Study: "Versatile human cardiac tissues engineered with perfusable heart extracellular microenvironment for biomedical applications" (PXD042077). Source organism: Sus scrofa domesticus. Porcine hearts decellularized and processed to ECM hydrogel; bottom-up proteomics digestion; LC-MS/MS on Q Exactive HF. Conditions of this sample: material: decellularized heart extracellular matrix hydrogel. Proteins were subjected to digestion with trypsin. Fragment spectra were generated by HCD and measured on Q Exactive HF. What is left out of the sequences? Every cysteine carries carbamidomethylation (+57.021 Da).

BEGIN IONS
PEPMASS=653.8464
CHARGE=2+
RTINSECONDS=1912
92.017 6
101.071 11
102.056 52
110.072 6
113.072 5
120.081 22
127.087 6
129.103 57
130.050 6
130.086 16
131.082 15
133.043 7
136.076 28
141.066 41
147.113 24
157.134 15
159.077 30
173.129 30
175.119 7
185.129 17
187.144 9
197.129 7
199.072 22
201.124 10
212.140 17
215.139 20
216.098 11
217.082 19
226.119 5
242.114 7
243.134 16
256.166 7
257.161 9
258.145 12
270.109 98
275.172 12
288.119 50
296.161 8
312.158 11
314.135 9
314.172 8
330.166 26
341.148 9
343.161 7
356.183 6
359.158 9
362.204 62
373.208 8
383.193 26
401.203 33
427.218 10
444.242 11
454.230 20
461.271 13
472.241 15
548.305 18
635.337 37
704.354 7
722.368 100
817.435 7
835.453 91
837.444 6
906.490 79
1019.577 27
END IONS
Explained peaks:
y1 +K	147.113
y2 +Q	275.172
y3 +S	362.204
y4 +V	461.271
y5 +S	548.305
y6 +S	635.337
y7 +S	722.368
y8 +L	835.453
y9 +A	906.490
y10 +L	1019.577
b2 +AS	159.077
b3 +E	288.119
b4 +L	401.203
b5 +A	472.241
y1-H2O	129.103
y1-NH3	130.086
y2-H2O	257.161
y2-NH3	258.145
y4-NH3	444.242
y7-H2O	704.354
y8-H2O	817.435
b2-H2O	141.066
b3-H2O	270.109
b4-H2O	383.193
b5-H2O	454.230
a2	131.082
a4	373.208
int LA-CO	157.134
int LS-CO	173.129
int LA	185.129
int SE-H2O	199.072
int LS	201.124
int EL-CO	215.139
int SQ	216.098
int SE	217.082
int EL	243.134
int ELA-H2O	296.161
int SEL-H2O	312.158
int ELA	314.172
int SEL	330.166
Q immonium	101.071
E immonium	102.056
Top hit: ASELALSSSVSQK
Probability: 99%
Modified residues: none
Intensity explained: 86%
Cleavages seen: 11 of 12
Observed mass: 1305.678 Da
Stretches of unproven order: A1-S2